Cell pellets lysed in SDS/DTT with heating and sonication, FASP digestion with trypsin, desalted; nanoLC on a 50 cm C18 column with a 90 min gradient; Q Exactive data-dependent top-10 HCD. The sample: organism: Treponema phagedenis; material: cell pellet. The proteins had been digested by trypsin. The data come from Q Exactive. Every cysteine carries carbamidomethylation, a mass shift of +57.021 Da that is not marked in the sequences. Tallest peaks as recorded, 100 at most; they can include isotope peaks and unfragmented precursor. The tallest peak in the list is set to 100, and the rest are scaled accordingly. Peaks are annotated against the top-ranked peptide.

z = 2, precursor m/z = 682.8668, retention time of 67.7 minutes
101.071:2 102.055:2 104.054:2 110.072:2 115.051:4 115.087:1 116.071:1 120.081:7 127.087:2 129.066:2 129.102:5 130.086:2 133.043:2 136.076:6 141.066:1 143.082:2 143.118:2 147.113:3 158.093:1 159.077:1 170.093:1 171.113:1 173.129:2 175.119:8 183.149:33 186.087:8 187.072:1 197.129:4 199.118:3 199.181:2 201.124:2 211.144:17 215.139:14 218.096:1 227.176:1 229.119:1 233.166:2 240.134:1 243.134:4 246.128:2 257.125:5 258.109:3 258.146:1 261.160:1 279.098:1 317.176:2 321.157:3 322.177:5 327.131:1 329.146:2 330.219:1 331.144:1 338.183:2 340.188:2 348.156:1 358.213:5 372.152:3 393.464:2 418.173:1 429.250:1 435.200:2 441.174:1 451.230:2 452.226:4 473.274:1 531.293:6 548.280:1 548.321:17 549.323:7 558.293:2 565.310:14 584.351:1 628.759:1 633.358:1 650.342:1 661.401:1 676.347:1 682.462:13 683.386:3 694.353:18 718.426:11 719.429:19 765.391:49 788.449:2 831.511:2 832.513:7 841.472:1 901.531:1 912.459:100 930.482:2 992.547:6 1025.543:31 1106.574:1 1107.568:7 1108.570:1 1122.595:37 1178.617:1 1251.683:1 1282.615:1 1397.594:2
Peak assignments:
- 175.119: y1
- 338.183: y2
- 452.226: y3
- 565.310: y4
- 694.353: y5
- 765.391: y6
- 912.459: y7
- 1025.543: y8
- 1122.595: y9
- 243.134: b2
- 340.188: b3
- 158.093: y1-NH3
- 321.157: y2-NH3
- 435.200: y3-NH3
- 548.280: y4-NH3
- 676.347: y5-H2O
- 322.177: b3-H2O
- 102.055: a1
- 215.139: a2
- 183.149: internal LP-CO
- 211.144: internal LP
- 233.166: internal LF-CO
- 261.160: internal LF
- 348.156: internal FAE
- 358.213: internal PLF
- 429.250: internal PLFA
- 558.293: internal PLFAE
- 120.081: F immonium
- 136.076: Y immonium
Likeliest peptide: ELPLFAEINYR (confident, 99%)
Modifications: none
Calculated monoisotopic mass: 1363.7136 Da
Precursor error: +4.0 ppm
Backbone bonds with an ion: 9 of 10
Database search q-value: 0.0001